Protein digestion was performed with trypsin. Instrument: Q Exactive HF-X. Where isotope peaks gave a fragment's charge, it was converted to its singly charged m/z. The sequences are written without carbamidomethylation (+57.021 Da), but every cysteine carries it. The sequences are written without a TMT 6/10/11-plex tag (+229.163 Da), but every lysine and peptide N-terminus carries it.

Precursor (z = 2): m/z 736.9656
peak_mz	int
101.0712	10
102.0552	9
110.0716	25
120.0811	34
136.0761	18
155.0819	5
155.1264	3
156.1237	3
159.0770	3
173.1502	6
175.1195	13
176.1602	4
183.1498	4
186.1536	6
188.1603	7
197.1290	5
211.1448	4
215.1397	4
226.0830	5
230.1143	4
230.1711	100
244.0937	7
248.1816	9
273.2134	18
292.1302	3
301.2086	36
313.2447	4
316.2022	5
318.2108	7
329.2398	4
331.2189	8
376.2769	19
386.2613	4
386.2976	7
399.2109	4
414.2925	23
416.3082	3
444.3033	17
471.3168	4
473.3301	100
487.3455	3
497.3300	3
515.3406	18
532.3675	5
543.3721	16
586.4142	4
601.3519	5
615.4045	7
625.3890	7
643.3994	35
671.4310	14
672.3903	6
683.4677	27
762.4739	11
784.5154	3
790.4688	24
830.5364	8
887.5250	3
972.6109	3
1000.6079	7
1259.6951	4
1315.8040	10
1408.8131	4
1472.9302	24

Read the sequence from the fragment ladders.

The precursor has m/z 736.9656 and charge 2+, which gives a neutral mass of 1471.917 Da.

y series from the C-terminal end, starting value H2O + H+ (19.018):
y1 376.2769: +357.2591 = K(+229.16)
y2 473.3301: +97.0532 = P
y3 586.4142: +113.0841 = L/I
y4 683.4677: +97.0535 = P
y5 830.5364: +147.0687 = F
Step from the last y ion to MH+: 642.39 = a gap, not read here

b series, N-terminal end first, starting from the mass of a proton (1.007):
b1 301.2086: +300.2013 = A with the terminal +229.16
b2 414.2925: +113.0839 = L/I
b3 515.3406: +101.0481 = T
b4 643.3994: +128.0588 = Q
b5 790.4688: +147.0694 = F
b6 887.5250: +97.0562 = P
b7 1000.6079: +113.0829 = L/I
From the last b ion up to MH+ less water: 454.31 = a mass that would fit K(+229.16) + P

The peptide comes out as ALTQFPLPK, calculated mass 1471.917 Da. The steps do not tell L from I, so the letters chosen there are not shown by the ladders.

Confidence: 99%
Interpreted peaks:
101.0712  imm(Q)
120.0811  imm(F)
183.1498  int(PL-CO)
197.1290  int(LT-H2O)
211.1448  int(PL)
215.1397  int(LT)
230.1143  int(TQ)
230.1711  whole tag
273.2134  a1
301.2086  b1
376.2769  y1
386.2976  a2
414.2925  b2
473.3301  y2
487.3455  a3
497.3300  b3-H2O
515.3406  b3
586.4142  y3
615.4045  a4
625.3890  b4-H2O
643.3994  b4
683.4677  y4
762.4739  a5
790.4688  b5
830.5364  y5
887.5250  b6
972.6109  a7
1000.6079  b7
1472.9302  prec